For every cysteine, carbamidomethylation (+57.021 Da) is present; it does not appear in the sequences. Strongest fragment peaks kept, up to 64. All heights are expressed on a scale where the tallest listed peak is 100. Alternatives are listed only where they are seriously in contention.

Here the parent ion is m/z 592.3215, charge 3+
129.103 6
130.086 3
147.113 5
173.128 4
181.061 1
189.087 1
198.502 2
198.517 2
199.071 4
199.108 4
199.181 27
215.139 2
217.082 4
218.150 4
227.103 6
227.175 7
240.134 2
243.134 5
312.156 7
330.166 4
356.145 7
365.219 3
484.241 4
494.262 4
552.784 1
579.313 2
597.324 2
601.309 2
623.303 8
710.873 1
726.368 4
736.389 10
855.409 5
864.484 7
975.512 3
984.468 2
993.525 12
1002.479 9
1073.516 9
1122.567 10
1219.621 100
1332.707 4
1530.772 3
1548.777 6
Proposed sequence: LLESLPEEKIEEFAK (confident)
Modifications: none; Theoretical neutral mass: 1773.9400 Da; Mass error: +1.5 ppm; Matched intensity: 88%; Bond coverage: 12 of 14; Source protein: Uncharacterized protein (FUT82_10830, A0A0B7GVH1); Protein positions: 661-675; Neutral mass: 1773.943 Da
What each peak is: 147.113 (y1), 218.150 (y2), 365.219 (y3), 494.262 (y4), 623.303 (y5), 312.156 (y5^2), 736.389 (y6), 864.484 (y7), 993.525 (y8), 1122.567 (y9), 1219.621 (y10), 1332.707 (y11), 1548.777 (y13), 227.175 (b2), 129.103 (y1-18), 130.086 (y1-17), 975.512 (y8-18), 552.784 (y9-18^2), 601.309 (y10-18^2), 1530.772 (y13-18), 199.181 (a2), 189.087 (int(ES-28)), 199.071 (int(ES-18)), 199.108 (int(PE-28)), 215.139 (int(LE-28)), 217.082 (int(ES)), 227.103 (int(PE)), 243.134 (int(LE)), 330.166 (int(LES)), 356.145 (int(PEE)), 484.241 (int(PEEK)), 597.324 (int(PEEKI)), 726.368 (int(PEEKIE))

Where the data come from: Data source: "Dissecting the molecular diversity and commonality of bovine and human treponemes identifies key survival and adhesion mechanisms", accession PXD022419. Experimental condition: organism: Treponema phagedenis; material: cell pellet. The digestion used trypsin. Instrument: Q Exactive.